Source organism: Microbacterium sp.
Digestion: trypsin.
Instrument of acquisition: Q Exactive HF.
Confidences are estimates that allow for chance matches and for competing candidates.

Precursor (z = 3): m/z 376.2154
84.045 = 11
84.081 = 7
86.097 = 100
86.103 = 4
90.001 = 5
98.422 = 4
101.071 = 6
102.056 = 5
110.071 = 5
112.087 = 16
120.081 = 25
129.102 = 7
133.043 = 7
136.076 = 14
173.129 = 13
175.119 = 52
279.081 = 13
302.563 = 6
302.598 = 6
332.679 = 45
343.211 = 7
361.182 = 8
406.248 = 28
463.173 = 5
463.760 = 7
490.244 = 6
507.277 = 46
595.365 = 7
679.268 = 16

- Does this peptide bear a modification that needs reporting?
  Negative.

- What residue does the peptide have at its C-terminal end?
  Arginine, R.

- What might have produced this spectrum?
  LSDAQLRPAR (0.99)

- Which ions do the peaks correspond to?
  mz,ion
84.045,Imm-Q-NH3
86.097,Imm-L/I
101.071,Imm-Q
112.087,Imm-R-NH3
173.129,a2
175.119,y1
343.211,y3
406.248,y7(2+)
463.760,y8(2+)
507.277,y9(2+)
595.365,y5-NH3

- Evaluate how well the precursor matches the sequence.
  m/z calculated: 376.2158. Resulting error: -1.0 ppm.

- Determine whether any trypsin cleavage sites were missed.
  The peptide contains none.

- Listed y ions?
  y1, y3, y7, y8 and y9.